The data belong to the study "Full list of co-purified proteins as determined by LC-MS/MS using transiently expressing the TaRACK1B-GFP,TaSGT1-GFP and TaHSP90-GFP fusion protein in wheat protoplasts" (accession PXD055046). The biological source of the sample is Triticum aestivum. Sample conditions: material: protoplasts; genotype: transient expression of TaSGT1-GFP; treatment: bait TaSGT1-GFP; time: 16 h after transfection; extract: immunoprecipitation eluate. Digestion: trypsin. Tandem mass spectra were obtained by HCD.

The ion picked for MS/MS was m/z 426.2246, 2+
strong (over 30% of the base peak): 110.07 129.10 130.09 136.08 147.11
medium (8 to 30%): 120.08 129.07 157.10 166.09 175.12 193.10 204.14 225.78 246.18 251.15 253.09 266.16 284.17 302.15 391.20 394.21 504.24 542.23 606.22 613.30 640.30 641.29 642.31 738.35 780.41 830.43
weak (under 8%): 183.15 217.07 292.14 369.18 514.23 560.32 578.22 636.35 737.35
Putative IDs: {"AGYYLHK": 0.98}
PTMs: none | Chemical formula: C41H58N10O10 | Error: +1.1 ppm | Matched intensity: 52% | Bonds covered: 5 of 6 | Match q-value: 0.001 | Stretches of unproven order: Y4-L5
Explained peaks: 110.07 = immonium H | 129.07 = b(2) | 129.10 = y(1)-H2O | 130.09 = y(1)-NH3 | 136.08 = immonium Y | 147.11 = y(1) | 266.16 = y(2)-H2O | 284.17 = y(2) | 560.32 = y(4) | 780.41 = y(6)